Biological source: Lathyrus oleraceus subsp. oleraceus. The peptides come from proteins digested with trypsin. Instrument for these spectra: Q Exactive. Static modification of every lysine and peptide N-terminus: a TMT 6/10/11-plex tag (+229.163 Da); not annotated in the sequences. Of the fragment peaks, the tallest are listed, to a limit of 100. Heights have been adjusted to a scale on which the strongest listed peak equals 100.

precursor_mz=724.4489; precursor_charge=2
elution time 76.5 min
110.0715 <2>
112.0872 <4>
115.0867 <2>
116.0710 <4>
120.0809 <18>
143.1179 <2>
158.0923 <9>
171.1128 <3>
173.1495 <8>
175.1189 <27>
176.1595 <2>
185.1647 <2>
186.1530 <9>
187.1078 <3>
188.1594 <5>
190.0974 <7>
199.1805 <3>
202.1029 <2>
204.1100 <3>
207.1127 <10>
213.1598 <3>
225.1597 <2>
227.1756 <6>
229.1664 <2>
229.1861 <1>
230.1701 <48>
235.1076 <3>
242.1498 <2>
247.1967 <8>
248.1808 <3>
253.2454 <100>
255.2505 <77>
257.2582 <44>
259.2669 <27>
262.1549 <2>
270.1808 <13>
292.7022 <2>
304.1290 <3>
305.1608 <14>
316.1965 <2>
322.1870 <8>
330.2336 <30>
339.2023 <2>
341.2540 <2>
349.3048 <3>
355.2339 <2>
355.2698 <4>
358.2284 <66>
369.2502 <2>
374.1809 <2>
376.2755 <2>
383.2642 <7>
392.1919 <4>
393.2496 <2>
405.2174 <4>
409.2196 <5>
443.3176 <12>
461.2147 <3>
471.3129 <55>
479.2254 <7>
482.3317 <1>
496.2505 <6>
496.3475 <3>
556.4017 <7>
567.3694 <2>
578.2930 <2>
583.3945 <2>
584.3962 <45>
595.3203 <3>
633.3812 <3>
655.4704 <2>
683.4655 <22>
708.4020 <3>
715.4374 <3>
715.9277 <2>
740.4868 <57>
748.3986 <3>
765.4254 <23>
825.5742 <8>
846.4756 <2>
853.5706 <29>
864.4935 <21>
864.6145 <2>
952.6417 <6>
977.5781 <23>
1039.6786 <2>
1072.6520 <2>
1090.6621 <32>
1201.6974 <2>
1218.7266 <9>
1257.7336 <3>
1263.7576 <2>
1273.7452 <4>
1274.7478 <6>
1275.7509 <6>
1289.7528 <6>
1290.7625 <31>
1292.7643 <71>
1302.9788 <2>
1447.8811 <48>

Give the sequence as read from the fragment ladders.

A neutral mass of 1446.883 Da follows from the precursor at m/z 724.4489 with charge 2+.

y ladder from the C-terminus, baseline water + proton = 19.018:
y1 175.1189: +156.1011 = R
y2 322.1870: +147.0681 = F
y3 409.2196: +87.0326 = S
y4 496.2505: +87.0309 = S
y5 595.3203: +99.0698 = V
y6 708.4020: +113.0817 = L/I
y7 765.4254: +57.0234 = G
y8 864.4935: +99.0681 = V
y9 977.5781: +113.0846 = L/I
y10 1090.6621: +113.0840 = L/I
Delta mass, final y ion to intact peptide (MH+): 357.23 = Q with the terminal +229.16

b ions in order from the N-terminus, measured from a proton (1.007):
b1 358.2284: +357.2211 = Q with the terminal +229.16
b2 471.3129: +113.0845 = L/I
b3 584.3962: +113.0833 = L/I
b4 683.4655: +99.0693 = V
b5 740.4868: +57.0213 = G
b6 853.5706: +113.0838 = L/I
b7 952.6417: +99.0711 = V
b8 1039.6786: +87.0369 = S
Last b -> MH+ - H2O (whole peptide): 390.20 = a stretch that the mass alone does not identify

Peptide: QLLVGLVSSFR | calculated mass: 1446.876 Da. Note that the steps do not separate L from I.

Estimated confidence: secure
Marked peaks: imm R-NH3 at 112.0872 | imm F at 120.0809 | int(GL-CO) at 143.1179 | y1-NH3 at 158.0923 | int(GL) at 171.1128 | y1 at 175.1189 | int(LV-CO) at 185.1647 | int(VS) at 187.1078 | int(LL-CO) at 199.1805 | int(SF-CO) at 207.1127 | int(LV) at 213.1598 | int(LL) at 227.1756 | whole tag at 230.1701 | int(SF) at 235.1076 | int(LVG) at 270.1808 | y2-NH3 at 305.1608 | y2 at 322.1870 | a1 at 330.2336 | b1 at 358.2284 | int(VGLV) at 369.2502 | int(LLVG) at 383.2642 | y3-NH3 at 392.1919 | y3 at 409.2196 | a2 at 443.3176 | b2 at 471.3129 | y4-NH3 at 479.2254 | y4 at 496.2505 | a3 at 556.4017 | b3-NH3 at 567.3694 | y5-NH3 at 578.2930 | b3 at 584.3962 | y5 at 595.3203 | a4 at 655.4704 | b4 at 683.4655 | y6 at 708.4020 | prec-H2O^2 at 715.4374 | prec-NH3^2 at 715.9277 | b5 at 740.4868 | y7-NH3 at 748.3986 | y7 at 765.4254 | a6 at 825.5742 | y8-H2O at 846.4756 | b6 at 853.5706 | y8 at 864.4935 | b7 at 952.6417 | y9 at 977.5781 | b8 at 1039.6786 | y10-H2O at 1072.6520 | y10 at 1090.6621 | prec at 1447.8811